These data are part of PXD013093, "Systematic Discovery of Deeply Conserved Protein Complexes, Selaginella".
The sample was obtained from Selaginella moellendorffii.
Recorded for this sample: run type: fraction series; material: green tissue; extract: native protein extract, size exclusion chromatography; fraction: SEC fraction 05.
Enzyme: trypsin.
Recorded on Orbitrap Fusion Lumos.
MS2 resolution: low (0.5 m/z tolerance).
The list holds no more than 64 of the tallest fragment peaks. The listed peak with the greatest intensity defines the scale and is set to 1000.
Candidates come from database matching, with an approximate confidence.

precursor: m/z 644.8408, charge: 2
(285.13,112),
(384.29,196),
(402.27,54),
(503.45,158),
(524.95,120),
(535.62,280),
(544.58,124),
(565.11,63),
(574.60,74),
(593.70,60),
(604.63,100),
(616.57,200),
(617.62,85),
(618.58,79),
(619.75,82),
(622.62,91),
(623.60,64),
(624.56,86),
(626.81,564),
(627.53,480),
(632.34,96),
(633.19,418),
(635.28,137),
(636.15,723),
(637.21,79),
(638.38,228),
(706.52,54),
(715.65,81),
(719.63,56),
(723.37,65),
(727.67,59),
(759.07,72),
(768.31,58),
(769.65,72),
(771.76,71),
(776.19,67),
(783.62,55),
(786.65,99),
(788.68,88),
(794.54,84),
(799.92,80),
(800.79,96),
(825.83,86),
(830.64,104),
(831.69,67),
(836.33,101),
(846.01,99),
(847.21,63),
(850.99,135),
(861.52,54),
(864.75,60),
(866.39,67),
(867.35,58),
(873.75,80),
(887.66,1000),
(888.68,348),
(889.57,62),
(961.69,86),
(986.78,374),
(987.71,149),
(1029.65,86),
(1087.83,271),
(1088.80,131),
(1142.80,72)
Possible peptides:
* NSTVGDVINELK, probability 99%
PTMs: none | Theoretical neutral mass: 1287.6670 Da | Bonds covered: 9 of 11 | Neutral mass: 1287.667 Da | Residues the ladder does not order: N1-S2, N9-E10
Ions assigned: 384.29 is b4-H2O; 402.27 is b4; 503.45 is y4; 535.62 is y10-H2O(2+); 544.58 is y10(2+); 616.57 is y5; 617.62 is y5+i; 636.15 is precursor-H2O(2+); 715.65 is y6; 769.65 is b8-NH3; 786.65 is b8; 830.64 is y7; 831.69 is y7+i; 887.66 is y8; 888.68 is y8+i; 986.78 is y9; 987.71 is y9+i; 1029.65 is b10; 1087.83 is y10; 1088.80 is y10+i; 1142.80 is b11